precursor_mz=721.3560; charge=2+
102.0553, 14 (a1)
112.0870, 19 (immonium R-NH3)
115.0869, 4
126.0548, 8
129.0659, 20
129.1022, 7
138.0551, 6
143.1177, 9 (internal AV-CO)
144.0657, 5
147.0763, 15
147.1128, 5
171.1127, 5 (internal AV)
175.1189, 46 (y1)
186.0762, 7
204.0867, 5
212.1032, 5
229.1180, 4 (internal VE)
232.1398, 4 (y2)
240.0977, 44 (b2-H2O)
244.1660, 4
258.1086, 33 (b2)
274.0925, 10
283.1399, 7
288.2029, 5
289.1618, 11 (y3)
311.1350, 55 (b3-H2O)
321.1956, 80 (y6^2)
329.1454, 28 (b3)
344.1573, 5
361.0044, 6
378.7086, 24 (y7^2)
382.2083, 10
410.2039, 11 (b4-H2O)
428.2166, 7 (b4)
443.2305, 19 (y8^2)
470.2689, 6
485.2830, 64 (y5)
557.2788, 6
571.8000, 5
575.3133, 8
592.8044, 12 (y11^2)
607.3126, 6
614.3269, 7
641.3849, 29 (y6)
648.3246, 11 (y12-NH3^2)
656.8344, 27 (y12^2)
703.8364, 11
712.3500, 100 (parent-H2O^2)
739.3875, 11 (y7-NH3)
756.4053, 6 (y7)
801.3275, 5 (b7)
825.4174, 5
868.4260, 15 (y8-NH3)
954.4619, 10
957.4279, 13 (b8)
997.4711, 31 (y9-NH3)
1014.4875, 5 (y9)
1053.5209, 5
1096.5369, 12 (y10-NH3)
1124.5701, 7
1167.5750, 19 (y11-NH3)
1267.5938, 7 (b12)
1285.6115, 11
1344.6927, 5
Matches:
* EQAVEEDRPVGGR | high, 99%
Molecular formula: C58H96N20O23; Calculated mass: 1440.6957 Da; Precursor error: +1.2 ppm; Share of listed intensity explained: 78%; Source protein: Golgi membrane protein 1 (GOLM1, A0A8P0N4I4); Precursor neutral mass: 1440.697 Da; Order not fixed by the main ion series: P9-V10

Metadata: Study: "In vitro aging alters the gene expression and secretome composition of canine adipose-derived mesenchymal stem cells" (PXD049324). Organism(s): Canis lupus familiaris. The sample: strain: adipose-derived mesenchymal stem cells; material: secretome (conditioned culture medium); health: healthy donor; medium: serum-free DMEM low glucose, 48 h; extract: TCA/deoxycholate protein precipitation, trypsin digest. Protein digestion was performed with trypsin. The experiment used Q Exactive Plus as its mass spectrometer.